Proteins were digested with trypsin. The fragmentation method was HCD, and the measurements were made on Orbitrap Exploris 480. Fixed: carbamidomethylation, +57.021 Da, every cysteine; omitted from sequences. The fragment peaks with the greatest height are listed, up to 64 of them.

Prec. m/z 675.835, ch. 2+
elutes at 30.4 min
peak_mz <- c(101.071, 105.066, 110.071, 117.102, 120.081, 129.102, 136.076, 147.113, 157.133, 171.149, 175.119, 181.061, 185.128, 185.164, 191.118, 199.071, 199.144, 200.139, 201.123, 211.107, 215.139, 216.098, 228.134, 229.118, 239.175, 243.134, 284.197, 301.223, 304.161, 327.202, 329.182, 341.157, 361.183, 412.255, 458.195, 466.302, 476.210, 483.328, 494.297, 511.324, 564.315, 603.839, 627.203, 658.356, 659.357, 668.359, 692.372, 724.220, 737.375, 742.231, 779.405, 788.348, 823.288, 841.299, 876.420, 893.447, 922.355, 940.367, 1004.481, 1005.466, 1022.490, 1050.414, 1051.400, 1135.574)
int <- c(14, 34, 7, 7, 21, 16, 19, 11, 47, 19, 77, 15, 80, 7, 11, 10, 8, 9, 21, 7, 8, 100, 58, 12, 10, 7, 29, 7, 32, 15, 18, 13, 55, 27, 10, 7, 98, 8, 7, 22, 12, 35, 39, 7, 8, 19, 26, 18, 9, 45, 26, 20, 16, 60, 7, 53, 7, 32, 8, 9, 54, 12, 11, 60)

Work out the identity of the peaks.
y1 +R = 175.119, y2 +E = 304.161, y4 +FI = 564.315, y6 +GA = 692.372, y7 +S = 779.405, y8 +N = 893.447, y9 +E = 1022.490, y10 +L = 1135.574, b2 +SQ = 216.098, b3 +L = 329.182, y8-NH3 = 876.420, y9-H2O = 1004.481, y9-NH3 = 1005.466, b2-NH3 = 199.071, Imm-Q = 101.071, Imm-F = 120.081

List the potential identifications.
SQLENSGAFIER
ID confidence: 99%
Lower-ranked matches: none in contention

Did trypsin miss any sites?
No, none.